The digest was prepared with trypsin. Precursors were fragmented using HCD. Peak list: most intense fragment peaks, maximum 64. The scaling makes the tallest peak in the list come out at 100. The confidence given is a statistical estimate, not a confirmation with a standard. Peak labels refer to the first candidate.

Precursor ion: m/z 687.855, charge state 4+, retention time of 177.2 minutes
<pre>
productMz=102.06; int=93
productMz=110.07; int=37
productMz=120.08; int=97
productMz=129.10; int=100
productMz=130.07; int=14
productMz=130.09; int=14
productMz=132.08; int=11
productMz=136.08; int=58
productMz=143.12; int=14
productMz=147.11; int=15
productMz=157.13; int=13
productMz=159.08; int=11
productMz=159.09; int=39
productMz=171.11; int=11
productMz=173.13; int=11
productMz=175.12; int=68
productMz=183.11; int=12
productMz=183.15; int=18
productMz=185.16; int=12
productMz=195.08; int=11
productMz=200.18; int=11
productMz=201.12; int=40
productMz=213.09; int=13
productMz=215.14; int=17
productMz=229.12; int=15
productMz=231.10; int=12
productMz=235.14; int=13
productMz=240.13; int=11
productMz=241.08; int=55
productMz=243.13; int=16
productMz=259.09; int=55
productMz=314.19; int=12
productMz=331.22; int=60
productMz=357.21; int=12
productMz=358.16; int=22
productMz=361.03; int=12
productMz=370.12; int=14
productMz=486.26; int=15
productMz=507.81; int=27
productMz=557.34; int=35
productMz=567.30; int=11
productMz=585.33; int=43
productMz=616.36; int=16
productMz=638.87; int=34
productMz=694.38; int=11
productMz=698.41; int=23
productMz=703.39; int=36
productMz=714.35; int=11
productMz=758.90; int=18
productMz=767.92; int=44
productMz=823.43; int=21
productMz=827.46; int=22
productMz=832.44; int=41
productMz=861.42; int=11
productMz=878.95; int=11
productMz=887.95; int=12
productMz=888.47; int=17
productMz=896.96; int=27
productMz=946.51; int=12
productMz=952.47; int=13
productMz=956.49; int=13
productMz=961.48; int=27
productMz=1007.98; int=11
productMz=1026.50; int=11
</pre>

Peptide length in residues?
Residues: 22.

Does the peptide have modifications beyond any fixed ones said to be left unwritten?
No modifications to list.

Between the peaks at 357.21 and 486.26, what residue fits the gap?
Observed 129.05, residue mass 129.04, matched to glutamate (E).

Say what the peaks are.
mz,ion
175.12,y1 +R
331.22,y2 +R
507.81,y8^2
557.34,y9^2 +V
638.87,y10^2 +Y
703.39,y11^2 +E
767.92,y12^2 +E
832.44,y13^2 +E
896.96,y14^2 +E
961.48,y15^2 +E
357.21,b3 +KVE
486.26,b4 +E
585.33,b5 +V
698.41,b6 +L
827.46,b7 +E
956.49,b8 +E
314.19,y2-NH3
694.38,y11-H2O^2
758.90,y12-H2O^2
823.43,y13-H2O^2
887.95,y14-H2O^2
952.47,y15-H2O^2
200.18,a2
201.12,int(VE-CO)
215.14,int(LE-CO)
229.12,int(VE)
231.10,int(EE-CO)
241.08,int(EE-H2O)
243.13,int(LE)
259.09,int(EE)
358.16,int(VEE)
102.06,imm E
136.08,imm Y

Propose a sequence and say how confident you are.
KVEEVLEEEEEEYVVEKVLDRR
Certainty: 0.99

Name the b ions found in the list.
b3, b4, b5, b6, b7 and b8.

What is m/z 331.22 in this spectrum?
For m/z 331.22, the assignment is y2: the last 2 residues (RR), charge 1+.